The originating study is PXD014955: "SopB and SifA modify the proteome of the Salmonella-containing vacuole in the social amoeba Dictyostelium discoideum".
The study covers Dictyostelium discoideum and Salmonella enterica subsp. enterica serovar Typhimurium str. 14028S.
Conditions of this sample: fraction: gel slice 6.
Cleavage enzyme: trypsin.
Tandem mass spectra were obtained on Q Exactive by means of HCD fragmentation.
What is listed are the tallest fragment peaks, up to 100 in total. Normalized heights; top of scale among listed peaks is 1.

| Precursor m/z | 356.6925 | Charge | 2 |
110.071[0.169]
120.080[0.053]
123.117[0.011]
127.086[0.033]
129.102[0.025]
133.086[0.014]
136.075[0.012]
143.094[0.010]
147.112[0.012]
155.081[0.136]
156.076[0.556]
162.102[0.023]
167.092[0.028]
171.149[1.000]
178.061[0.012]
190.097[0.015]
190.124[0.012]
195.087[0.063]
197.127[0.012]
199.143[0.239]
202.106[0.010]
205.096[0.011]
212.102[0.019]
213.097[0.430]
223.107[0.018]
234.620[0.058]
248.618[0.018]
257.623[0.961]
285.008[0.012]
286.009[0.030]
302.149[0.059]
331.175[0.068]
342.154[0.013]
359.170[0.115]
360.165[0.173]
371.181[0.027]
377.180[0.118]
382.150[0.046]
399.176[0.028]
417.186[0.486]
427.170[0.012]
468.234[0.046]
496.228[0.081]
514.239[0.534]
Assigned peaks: 171.149 = a(2), 257.623 = y(5)++, 156.076 = y(1), 514.239 = y(5), 417.186 = y(4), 213.097 = y(2), 199.143 = b(2), 360.165 = y(3), 110.071 = imm(H), 155.081 = PG internal, 359.170 = PGFG internal, 195.087 = y(2)-H2O, 302.149 = PGF internal, 120.080 = imm(F), 127.086 = PG-CO internal, 399.176 = y(4)-H2O, 342.154 = y(3)-H2O, 197.127 = VP internal, 205.096 = GF internal
Plausible peptides: {"VVPGFGH": 0.99}
Elemental formula: C34H49N9O8; Monoisotopic mass: 711.3704 Da; Mass error: +0.1 ppm; Bonds covered: 5 of 6; Source protein: Citrate synthase, mitochondrial (cs, Q553V1); Species: Dictyostelium discoideum; Neutral mass: 711.370 Da; Cleavage: one end was not made by the enzyme; Residues the ladder does not order: none